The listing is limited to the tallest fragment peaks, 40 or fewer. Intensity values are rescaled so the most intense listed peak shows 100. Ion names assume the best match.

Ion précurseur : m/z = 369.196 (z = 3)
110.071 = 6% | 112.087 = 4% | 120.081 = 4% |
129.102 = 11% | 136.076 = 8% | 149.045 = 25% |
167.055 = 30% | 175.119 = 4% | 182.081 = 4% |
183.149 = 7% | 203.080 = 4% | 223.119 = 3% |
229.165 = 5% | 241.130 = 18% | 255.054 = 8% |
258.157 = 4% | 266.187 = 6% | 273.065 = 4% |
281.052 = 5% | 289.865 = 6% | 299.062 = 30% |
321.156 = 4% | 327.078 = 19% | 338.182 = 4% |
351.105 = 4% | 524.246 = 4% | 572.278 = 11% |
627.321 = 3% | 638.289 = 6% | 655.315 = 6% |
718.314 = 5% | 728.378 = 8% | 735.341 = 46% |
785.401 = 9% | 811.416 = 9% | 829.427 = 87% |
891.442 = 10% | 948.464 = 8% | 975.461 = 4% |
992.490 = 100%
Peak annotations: 992.490 y8, 735.341 y6, 891.442 y7, 136.076 immonium Y, 638.289 y5, 718.314 y6-NH3, 975.461 y8-NH3, 321.156 y2-NH3, 338.182 y2, 112.087 immonium R-NH3, 182.081 y1, 524.246 y4
Candidates:
1) ITRPNGERY - 99%
Chemical formula: C47H76N16O15 | Calculated mass: 1104.5676 Da | Bond coverage: 7 of 8 | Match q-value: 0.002 | Species: Homo sapiens | Neutral mass: 1104.566 Da

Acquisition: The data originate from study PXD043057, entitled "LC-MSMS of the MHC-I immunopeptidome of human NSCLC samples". The sample material stems from Homo sapiens. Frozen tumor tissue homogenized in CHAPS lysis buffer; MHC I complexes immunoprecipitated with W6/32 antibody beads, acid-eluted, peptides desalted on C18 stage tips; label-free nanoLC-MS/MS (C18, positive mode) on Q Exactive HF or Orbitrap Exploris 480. The peptides were analyzed without enzymatic digestion.